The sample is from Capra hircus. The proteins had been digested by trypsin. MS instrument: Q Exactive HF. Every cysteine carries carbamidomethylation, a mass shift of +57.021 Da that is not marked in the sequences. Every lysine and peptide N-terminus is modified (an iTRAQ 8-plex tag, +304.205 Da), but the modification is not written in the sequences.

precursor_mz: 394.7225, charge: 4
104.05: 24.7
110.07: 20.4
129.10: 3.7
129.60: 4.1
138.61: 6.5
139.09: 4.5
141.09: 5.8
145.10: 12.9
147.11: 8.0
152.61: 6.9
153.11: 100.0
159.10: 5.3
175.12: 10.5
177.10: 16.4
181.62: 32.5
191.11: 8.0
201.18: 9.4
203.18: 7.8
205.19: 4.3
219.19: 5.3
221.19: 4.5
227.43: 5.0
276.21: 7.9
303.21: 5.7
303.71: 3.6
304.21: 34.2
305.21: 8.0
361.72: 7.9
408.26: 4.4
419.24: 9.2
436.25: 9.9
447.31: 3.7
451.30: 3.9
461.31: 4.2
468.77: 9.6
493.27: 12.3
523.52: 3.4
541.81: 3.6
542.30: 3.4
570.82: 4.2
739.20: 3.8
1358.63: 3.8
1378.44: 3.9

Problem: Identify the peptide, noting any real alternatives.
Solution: MGFVDDKR 99%

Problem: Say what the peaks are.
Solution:
| m/z | ion |
|---|---|
| 104.05 | imm. M |
| 175.12 | y1 |
| 304.21 | y2^2+ |
| 305.21 | intact tag |
| 361.72 | y3^2+ |
| 408.26 | a1 |
| 419.24 | y4^2+ |
| 436.25 | b1 |
| 468.77 | y5^2+ |
| 493.27 | b2 |
| 542.30 | y6^2+ |
| 570.82 | y7^2+ |

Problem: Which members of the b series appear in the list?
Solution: b1 and b2.